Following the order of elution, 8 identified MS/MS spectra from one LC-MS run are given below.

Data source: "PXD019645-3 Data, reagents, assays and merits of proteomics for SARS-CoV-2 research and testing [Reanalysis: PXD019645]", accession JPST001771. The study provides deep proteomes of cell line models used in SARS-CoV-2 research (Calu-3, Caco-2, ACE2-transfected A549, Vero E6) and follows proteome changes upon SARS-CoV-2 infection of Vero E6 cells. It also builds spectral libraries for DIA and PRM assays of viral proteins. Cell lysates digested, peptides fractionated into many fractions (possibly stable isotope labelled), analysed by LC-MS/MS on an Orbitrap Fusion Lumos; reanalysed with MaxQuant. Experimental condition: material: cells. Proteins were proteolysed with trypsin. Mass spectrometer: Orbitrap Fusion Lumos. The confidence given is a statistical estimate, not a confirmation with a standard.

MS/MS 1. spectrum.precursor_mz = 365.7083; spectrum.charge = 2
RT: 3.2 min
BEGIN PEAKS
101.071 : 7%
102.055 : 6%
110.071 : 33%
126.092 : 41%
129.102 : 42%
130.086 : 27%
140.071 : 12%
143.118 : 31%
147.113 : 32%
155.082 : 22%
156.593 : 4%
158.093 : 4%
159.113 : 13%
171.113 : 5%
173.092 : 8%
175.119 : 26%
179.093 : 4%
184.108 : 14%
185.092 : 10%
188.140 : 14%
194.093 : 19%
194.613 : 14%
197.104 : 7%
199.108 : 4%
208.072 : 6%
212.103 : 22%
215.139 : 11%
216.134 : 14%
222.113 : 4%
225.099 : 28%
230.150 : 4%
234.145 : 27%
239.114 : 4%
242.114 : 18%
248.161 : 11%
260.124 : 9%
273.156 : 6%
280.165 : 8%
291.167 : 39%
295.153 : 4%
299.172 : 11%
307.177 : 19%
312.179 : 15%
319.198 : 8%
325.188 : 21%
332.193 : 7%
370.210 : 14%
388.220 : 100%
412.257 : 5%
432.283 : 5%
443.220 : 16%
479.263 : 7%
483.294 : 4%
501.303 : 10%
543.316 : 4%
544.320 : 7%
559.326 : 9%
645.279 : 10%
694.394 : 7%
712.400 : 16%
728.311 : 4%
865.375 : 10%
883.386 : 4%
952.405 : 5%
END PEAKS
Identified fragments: [(388.22, "y4"), (129.10, "y1-H2O"), (291.17, "y3"), (147.11, "y1"), (130.09, "y1-NH3"), (234.15, "y2"), (212.10, "b2-H2O"), (325.19, "b3-H2O"), (242.11, "internal-PGS"), (194.61, "y4^2"), (216.13, "y2-H2O"), (370.21, "y4-H2O"), (501.30, "y5"), (479.26, "b5-H2O"), (101.07, "a1"), (273.16, "y3-H2O"), (483.29, "y5-H2O")]
Proposed sequence: QTLPGSK
Estimated confidence: 99%
Could also be: none found

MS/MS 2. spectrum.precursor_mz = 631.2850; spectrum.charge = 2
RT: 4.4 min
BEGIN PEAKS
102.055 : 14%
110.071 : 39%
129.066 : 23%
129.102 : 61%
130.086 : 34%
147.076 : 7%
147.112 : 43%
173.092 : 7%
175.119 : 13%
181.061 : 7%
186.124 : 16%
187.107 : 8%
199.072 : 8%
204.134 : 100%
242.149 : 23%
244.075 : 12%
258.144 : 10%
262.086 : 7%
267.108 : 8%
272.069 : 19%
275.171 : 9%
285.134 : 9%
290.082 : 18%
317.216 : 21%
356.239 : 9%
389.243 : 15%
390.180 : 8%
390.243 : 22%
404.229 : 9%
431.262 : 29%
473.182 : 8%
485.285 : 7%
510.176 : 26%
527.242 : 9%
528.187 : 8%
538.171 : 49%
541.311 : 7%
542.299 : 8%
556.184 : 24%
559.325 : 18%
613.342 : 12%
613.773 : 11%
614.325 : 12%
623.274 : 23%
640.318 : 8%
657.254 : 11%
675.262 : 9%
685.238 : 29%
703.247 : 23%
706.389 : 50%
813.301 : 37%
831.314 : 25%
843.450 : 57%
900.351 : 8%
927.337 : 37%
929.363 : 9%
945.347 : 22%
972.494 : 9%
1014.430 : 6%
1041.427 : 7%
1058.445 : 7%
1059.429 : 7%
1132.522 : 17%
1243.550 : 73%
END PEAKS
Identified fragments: [(204.13, "y2"), (129.10, "y1-H2O"), (843.45, "y7"), (706.39, "y6"), (538.17, "b4-H2O"), (147.11, "y1"), (110.07, "H immonium"), (813.30, "b6-H2O"), (927.34, "b7-H2O"), (130.09, "y1-NH3"), (431.26, "y4"), (685.24, "b5-H2O"), (831.31, "b6"), (556.18, "b4"), (703.25, "b5"), (945.35, "b7"), (317.22, "y3"), (272.07, "b2-H2O"), (559.33, "y5"), (290.08, "b2"), (1132.52, "y9"), (186.12, "y2-H2O"), (102.06, "a1"), (972.49, "y8"), (285.13, "internal-HF"), (675.26, "a5"), (187.11, "y2-NH3"), (542.30, "y5-NH3"), (390.18, "internal-FQN"), (473.18, "b7^2"), (528.19, "a4"), (267.11, "internal-EH"), (1058.45, "b8"), (1041.43, "b8-NH3"), (262.09, "a2")]
Proposed sequence: EC(cam)EHFQNLGK
Estimated confidence: 99%
Could also be: none found

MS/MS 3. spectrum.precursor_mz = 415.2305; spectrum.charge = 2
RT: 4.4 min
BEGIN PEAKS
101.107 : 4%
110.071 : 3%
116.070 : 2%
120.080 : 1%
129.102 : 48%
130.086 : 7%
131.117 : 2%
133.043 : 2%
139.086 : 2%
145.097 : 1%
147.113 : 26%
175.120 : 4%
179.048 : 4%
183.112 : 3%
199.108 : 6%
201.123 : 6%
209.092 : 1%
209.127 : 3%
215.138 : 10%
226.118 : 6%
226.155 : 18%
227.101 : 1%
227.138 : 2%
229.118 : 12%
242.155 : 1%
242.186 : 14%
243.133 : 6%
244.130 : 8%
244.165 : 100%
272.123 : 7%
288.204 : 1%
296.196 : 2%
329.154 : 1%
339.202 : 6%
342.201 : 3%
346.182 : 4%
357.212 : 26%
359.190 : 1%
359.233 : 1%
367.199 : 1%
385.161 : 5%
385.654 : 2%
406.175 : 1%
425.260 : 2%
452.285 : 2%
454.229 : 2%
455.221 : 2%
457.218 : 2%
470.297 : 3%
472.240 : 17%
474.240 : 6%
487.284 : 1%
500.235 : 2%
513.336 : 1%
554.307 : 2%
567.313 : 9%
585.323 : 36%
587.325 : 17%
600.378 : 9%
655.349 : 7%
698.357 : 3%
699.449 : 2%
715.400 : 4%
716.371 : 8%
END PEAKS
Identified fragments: [(587.33, "y5"), (215.14, "a2"), (716.37, "y6"), (655.35, "b6"), (474.24, "y4"), (243.13, "b2"), (175.12, "y1"), (346.18, "y3"), (698.36, "y6-H2O"), (457.22, "y4-NH3"), (329.15, "y3-NH3")]
Proposed sequence: LELQNGR
Estimated confidence: 90%
Could also be: none found

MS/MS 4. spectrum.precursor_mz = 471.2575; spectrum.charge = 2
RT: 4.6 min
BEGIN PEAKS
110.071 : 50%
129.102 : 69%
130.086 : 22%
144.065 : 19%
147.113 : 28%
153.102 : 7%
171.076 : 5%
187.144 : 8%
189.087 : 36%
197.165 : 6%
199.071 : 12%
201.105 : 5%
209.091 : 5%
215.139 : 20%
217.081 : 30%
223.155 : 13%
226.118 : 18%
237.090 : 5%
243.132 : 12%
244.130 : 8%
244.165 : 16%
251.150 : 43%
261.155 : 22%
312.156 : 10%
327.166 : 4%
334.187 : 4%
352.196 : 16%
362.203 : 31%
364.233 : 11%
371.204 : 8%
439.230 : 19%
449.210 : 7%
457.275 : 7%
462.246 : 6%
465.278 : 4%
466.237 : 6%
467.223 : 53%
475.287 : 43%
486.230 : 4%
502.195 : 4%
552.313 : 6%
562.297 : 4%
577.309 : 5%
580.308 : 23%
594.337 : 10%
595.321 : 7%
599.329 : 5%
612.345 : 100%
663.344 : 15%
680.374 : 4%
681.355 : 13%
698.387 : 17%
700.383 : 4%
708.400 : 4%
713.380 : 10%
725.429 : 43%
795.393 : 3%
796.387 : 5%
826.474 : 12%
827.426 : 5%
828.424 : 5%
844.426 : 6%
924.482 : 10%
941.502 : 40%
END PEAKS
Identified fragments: [(612.35, "y5"), (129.10, "y1-H2O"), (467.22, "b4"), (110.07, "H immonium"), (251.15, "internal-LH"), (475.29, "y4"), (725.43, "y6"), (941.50, "parent"), (189.09, "a2"), (362.20, "y3"), (217.08, "b2"), (147.11, "y1"), (580.31, "b5"), (261.16, "y2"), (130.09, "y1-NH3"), (215.14, "internal-TL"), (439.23, "a4"), (352.20, "internal-TLH"), (663.34, "b6-H2O"), (681.36, "b6"), (223.16, "internal-LH-CO"), (826.47, "y7"), (199.07, "b2-H2O"), (364.23, "internal-LHL"), (312.16, "b3-H2O"), (594.34, "y5-H2O"), (187.14, "internal-TL-CO"), (244.13, "y2-NH3"), (449.21, "b4-H2O"), (595.32, "y5-NH3"), (457.28, "y4-H2O"), (462.25, "parent-H2O^2"), (466.24, "internal-HLTN"), (552.31, "a5"), (465.28, "internal-TLHL"), (708.40, "y6-NH3"), (562.30, "b5-H2O"), (334.19, "internal-TLH-H2O"), (795.39, "b7")]
Proposed sequence: DTLHLTNK
Estimated confidence: 99%
Could also be: none found

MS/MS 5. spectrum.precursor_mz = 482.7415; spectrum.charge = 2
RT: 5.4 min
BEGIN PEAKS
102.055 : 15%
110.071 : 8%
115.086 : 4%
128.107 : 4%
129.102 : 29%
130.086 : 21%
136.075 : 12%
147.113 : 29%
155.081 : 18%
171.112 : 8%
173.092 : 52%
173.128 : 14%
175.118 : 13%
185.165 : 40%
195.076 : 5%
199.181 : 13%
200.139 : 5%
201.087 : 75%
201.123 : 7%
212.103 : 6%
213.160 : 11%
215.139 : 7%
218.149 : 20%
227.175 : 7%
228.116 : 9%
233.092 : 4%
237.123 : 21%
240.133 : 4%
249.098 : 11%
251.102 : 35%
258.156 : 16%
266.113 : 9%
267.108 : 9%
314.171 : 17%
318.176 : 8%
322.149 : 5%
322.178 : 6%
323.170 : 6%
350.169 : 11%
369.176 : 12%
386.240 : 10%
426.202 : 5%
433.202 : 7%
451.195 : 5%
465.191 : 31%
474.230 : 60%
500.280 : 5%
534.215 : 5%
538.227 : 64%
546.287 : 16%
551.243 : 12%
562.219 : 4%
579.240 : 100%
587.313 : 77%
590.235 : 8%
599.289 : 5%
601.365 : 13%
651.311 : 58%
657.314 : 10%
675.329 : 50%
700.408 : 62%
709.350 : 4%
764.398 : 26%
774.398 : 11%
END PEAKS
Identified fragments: [(587.31, "y5-CH4SO"), (201.09, "b2"), (538.23, "y4"), (474.23, "parent-NH3^2"), (651.31, "y5"), (173.09, "a2"), (764.40, "y6"), (314.17, "b3"), (258.16, "y2-CH4SO"), (102.06, "E immonium"), (175.12, "y1"), (451.20, "y3")]
Proposed sequence: AEILSEM(ox)R
Estimated confidence: 99%
Could also be: none found

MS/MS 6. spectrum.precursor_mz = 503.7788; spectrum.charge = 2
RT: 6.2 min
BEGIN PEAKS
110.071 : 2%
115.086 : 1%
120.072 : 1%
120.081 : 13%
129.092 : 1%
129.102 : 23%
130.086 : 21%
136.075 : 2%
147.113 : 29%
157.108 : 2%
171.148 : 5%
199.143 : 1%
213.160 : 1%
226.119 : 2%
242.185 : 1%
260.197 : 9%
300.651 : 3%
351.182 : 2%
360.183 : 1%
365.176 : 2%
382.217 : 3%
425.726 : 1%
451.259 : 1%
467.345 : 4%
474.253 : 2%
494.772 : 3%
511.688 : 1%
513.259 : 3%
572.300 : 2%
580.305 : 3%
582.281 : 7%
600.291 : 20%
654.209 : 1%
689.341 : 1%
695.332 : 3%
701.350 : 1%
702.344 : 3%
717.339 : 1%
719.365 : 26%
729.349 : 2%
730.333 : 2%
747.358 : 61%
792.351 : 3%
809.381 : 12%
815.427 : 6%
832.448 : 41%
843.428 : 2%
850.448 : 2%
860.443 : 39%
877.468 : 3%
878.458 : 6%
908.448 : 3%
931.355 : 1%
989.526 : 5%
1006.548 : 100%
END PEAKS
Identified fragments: [(1006.55, "parent"), (747.36, "b6"), (832.45, "a7"), (860.44, "b7"), (147.11, "y1"), (719.37, "a6"), (129.10, "y1-H2O"), (130.09, "y1-NH3"), (600.29, "b5"), (120.08, "F immonium"), (260.20, "y2"), (582.28, "b5-H2O"), (513.26, "b4"), (494.77, "parent-H2O^2"), (300.65, "b5^2"), (382.22, "b3"), (730.33, "b6-NH3"), (850.45, "y7"), (572.30, "a5"), (729.35, "b6-H2O"), (365.18, "b6-H2O^2"), (226.12, "internal-PQ"), (242.19, "y2-H2O"), (425.73, "y7^2")]
Proposed sequence: RPQMSFLK
Estimated confidence: 99%
Could also be: none found

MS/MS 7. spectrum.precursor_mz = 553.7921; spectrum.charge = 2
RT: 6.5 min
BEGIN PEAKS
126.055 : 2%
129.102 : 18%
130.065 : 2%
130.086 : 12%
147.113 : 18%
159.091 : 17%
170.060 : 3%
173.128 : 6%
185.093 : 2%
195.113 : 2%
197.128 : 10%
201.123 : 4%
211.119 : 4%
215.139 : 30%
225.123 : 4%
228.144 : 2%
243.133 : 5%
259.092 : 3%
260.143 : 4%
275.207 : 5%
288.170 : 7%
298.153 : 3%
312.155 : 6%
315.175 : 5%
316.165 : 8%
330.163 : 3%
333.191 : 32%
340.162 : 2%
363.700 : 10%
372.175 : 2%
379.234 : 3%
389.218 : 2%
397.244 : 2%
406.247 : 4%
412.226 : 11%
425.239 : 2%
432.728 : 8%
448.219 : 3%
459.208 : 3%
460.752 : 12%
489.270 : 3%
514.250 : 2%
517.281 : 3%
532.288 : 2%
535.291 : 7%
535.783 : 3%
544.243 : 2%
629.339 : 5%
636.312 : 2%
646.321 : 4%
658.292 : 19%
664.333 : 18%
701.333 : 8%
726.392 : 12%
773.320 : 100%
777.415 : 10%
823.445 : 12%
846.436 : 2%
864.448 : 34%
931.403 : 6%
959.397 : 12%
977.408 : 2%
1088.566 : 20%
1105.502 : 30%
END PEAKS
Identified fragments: [(864.45, "y7"), (215.14, "a2"), (664.33, "y5"), (147.11, "y1"), (129.10, "y1-H2O"), (130.09, "y1-NH3"), (777.42, "y6"), (432.73, "y7^2"), (701.33, "b6"), (535.29, "y4"), (312.16, "b3-H2O"), (243.13, "b2"), (406.25, "y3"), (646.32, "y5-H2O"), (260.14, "y2-H2O"), (225.12, "b2-H2O"), (459.21, "internal-ESLE"), (517.28, "y4-H2O"), (330.16, "b3"), (846.44, "y7-H2O"), (372.18, "internal-LEE"), (425.24, "b4-H2O")]
Proposed sequence: LESLEEKMK
Estimated confidence: 98%
Could also be: none found

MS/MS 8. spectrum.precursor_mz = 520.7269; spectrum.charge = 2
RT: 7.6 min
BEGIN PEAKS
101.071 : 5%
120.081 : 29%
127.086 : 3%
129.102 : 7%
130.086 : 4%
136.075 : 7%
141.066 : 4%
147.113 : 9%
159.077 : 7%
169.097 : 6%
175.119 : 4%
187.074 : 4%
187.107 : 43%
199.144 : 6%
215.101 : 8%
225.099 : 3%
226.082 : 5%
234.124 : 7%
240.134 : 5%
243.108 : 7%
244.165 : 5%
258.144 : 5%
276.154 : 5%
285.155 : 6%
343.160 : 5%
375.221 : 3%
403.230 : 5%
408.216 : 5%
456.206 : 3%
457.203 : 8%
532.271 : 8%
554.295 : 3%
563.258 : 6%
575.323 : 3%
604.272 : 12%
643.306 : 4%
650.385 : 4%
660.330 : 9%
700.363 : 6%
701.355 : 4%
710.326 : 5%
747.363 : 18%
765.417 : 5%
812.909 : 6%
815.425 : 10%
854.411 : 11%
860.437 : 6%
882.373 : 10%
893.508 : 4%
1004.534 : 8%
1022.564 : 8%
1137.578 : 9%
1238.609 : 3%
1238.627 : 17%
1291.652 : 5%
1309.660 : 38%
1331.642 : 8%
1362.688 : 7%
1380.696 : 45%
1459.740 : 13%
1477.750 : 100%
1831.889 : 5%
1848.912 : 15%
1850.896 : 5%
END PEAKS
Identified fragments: [(120.08, "F immonium"), (882.37, "y7"), (159.08, "b2"), (563.26, "y4"), (710.33, "y5"), (175.12, "y1"), (141.07, "b2-H2O")]
Proposed sequence: GTGDFDLC(cam)R
Estimated confidence: 90%
Could also be: none found